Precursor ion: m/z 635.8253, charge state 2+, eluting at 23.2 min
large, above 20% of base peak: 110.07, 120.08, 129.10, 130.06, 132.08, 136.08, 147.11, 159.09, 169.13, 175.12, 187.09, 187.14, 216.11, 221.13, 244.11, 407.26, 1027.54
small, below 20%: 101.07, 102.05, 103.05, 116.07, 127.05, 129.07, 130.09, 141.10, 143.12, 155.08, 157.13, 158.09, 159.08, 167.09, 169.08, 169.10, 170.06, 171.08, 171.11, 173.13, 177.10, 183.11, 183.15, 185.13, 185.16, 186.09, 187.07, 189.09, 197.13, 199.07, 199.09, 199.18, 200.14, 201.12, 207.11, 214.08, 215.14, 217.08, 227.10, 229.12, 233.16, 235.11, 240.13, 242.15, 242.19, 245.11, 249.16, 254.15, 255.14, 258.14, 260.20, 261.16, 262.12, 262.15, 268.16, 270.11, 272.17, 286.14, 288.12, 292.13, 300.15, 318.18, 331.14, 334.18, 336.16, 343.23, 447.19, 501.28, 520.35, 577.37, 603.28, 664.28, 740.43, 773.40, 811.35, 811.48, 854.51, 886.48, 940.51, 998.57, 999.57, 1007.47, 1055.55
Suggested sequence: GWSEAYGLFLK
Confidence: 0.99
Elemental formula: C62H87N13O16; Precursor error: -2.6 ppm; Backbone bonds with an ion: 9 of 10; Measured neutral mass: 1269.636 Da
Peaks accounted for: {"102.05": "Imm-E", "120.08": "Imm-F", "129.10": "y1-H2O", "130.09": "y1-NH3", "136.08": "Imm-Y", "147.11": "y1", "159.09": "Imm-W", "216.11": "a2", "242.19": "y2-H2O", "244.11": "b2", "260.20": "y2", "270.11": "SEA-H2O internal", "288.12": "SEA internal", "292.13": "AYG internal", "318.18": "GLF internal", "331.14": "b3", "334.18": "YGL internal", "407.26": "y3", "520.35": "y4", "577.37": "y5", "740.43": "y6", "811.48": "y7", "940.51": "y8", "1027.54": "y9"}

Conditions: Digestion of the proteins employed trypsin. Instrument: Q Exactive HF (fragmentation by HCD).